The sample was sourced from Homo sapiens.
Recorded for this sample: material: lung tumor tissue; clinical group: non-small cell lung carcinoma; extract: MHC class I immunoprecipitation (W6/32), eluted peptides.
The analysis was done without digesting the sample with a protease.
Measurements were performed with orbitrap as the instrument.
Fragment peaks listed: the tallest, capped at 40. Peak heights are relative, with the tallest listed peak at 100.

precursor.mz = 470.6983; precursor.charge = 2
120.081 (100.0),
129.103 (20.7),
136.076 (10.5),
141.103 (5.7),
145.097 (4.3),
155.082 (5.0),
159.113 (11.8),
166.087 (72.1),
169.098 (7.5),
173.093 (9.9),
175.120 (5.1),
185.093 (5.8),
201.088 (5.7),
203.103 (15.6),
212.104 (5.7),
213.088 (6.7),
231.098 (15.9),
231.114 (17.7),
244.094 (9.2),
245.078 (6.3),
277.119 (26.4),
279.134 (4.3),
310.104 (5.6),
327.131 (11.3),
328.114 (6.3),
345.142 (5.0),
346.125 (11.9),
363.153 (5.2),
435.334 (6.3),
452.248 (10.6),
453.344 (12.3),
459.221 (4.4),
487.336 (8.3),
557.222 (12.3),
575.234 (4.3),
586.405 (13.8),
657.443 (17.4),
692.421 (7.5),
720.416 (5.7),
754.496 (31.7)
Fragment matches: imm. F 120.081, y1 166.087, y2-18 277.119, b2 231.098, a2 203.103, b5-18 557.222, b3 346.125, int(DQT-18) 327.131, int(TA) 173.093, int(DQ) 244.094, b2-18 213.088, int(ED) 245.078, b3-18 328.114, int(AE) 201.088, int(TA-18) 155.082, int(DQT) 345.142, int(TA-28) 145.097, b5 575.234
Assignment: TEDQTAEF - probable
Mods: none
Elemental formula: C39H57N9O18
Precursor mass error: -0.1 ppm
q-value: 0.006
From protein: Myosin light polypeptide 6 (MYL6, P60660)
Location: 5-12
Species: Homo sapiens
Measured neutral mass: 939.382 Da
Order not shown by the fragments: T1-E2, Q4-T5, A6-E7